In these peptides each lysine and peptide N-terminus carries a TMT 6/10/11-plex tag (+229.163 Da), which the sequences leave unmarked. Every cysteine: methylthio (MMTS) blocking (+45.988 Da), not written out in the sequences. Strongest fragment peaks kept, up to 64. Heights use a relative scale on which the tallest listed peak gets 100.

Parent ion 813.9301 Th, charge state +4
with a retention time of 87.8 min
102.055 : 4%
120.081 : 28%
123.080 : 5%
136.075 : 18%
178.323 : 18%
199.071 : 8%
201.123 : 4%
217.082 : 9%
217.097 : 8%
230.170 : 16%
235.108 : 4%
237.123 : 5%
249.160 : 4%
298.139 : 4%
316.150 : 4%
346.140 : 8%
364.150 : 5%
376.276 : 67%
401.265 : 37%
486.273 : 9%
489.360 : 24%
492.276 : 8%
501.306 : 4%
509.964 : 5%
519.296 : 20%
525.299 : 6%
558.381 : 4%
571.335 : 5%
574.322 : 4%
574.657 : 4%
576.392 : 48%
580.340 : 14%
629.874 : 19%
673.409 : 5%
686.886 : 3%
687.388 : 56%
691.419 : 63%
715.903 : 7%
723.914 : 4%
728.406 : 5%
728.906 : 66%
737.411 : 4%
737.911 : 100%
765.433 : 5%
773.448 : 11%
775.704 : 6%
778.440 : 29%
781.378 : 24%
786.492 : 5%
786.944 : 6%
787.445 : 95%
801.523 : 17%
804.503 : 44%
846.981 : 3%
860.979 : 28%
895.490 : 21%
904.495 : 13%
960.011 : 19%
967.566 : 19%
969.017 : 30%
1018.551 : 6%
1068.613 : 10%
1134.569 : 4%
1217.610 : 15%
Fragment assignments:
| m/z | ion |
|---|---|
| 376.276 | y(1) |
| 489.360 | y(2) |
| 576.392 | y(3) |
| 691.419 | y(4) |
| 804.503 | y(5) |
| 967.566 | y(6) |
| 1068.613 | y(7) |
| 1217.610 | y(8) |
| 801.523 | b(3) |
| 401.265 | b(3)^2 |
| 501.306 | b(5)^2 |
| 580.340 | b(7)^2 |
| 629.874 | b(8)^2 |
| 687.388 | b(9)^2 |
| 737.911 | b(10)^2 |
| 787.445 | b(11)^2 |
| 860.979 | b(12)^2 |
| 904.495 | b(13)^2 |
| 969.017 | b(14)^2 |
| 1018.551 | b(15)^2 |
| 558.381 | y(3)-H2O |
| 673.409 | y(4)-H2O |
| 786.492 | y(5)-H2O |
| 571.335 | b(7)-H2O^2 |
| 728.906 | b(10)-H2O^2 |
| 778.440 | b(11)-H2O^2 |
| 895.490 | b(13)-H2O^2 |
| 960.011 | b(14)-H2O^2 |
| 1134.569 | b(17)-H2O^2 |
| 199.071 | int. DT-H2O |
| 201.123 | int. TV |
| 217.082 | int. DT |
| 217.097 | int. FS-H2O |
| 235.108 | int. FS |
| 298.139 | int. TVD-H2O |
| 316.150 | int. TVD |
| 346.140 | int. FSE-H2O |
| 364.150 | int. FSE |
| 102.055 | imm. E |
| 120.081 | imm. F |
| 136.075 | imm. Y |
| 230.170 | intact tag |
Rank 1: KVN[Deamidated]AEGTVDTVFSEVCTYLDSLK (secure)
Formula: C135[13C]12H237N28[15N]3O46S2; Explained intensity: 86%; Cleavages seen: 18 of 22; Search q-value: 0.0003; Protein match: Adenylate kinase isoenzyme 1 (Ak1, Q9R0Y5); Protein's organism: Mus musculus; Measured neutral mass: 3251.691 Da; Order not shown by the fragments: K1-N3, A4-E5, G6-T7

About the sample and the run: The sample originates from Mus musculus. The proteins underwent trypsin digestion. Spectra were acquired on Orbitrap Fusion Lumos.